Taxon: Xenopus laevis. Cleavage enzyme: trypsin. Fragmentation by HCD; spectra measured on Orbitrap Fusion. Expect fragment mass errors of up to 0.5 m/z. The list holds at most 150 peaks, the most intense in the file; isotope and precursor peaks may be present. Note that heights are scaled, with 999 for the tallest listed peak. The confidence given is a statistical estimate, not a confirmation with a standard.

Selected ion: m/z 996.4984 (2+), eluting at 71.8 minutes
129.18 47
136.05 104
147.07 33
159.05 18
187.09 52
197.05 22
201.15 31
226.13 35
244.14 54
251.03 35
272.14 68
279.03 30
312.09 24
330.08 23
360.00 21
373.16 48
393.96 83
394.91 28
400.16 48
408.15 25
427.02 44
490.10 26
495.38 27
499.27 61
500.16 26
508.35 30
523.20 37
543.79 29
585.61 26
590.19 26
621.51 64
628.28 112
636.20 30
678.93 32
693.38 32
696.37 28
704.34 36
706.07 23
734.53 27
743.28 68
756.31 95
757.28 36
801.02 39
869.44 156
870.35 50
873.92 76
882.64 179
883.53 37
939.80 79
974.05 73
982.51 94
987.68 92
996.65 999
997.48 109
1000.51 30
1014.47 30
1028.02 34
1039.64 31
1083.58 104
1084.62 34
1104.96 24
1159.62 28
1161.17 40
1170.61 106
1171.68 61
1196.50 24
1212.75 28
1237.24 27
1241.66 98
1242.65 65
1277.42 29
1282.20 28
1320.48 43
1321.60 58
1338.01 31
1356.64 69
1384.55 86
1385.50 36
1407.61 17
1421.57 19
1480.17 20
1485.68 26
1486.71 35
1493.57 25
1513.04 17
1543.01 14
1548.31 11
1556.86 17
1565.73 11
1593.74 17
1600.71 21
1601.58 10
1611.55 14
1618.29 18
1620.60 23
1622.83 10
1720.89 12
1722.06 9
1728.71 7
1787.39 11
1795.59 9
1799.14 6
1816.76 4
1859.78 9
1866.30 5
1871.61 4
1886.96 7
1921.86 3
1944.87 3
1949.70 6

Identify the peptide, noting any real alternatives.
LDYDEDASTLLKEVQPR
Confidence: very high, 99%

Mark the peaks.
y15++ at 882.64; y7 at 869.44; y5 at 628.28; y10 at 1170.61; y9 at 1083.58; Imm-Y at 136.05; y11 at 1241.66; y6 at 756.31; y8 at 982.51; precursor-H2O++ at 987.68; y16++ at 939.80; y12 at 1356.64; y13++ at 743.28; y2 at 272.14; y11 isotope at 1242.65; y11++ at 621.51; y4 at 499.27; y10 isotope at 1171.68; y7 isotope at 870.35; y3 at 400.16; y14++ at 801.02; y6 isotope at 757.28; y9 isotope at 1084.62; y12++ at 678.93; a2 at 201.15; b5 at 636.20; b4-NH3 at 490.10; y4 isotope at 500.16; y13 at 1485.68; b13 at 1493.57; y14 at 1600.71; b15 at 1720.89; y14 isotope at 1601.58; b15 isotope at 1722.06

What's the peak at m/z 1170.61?
The peak at m/z 1170.61 comes from y10, that is, the last 10 residues (STLLKEVQPR), charge 1+.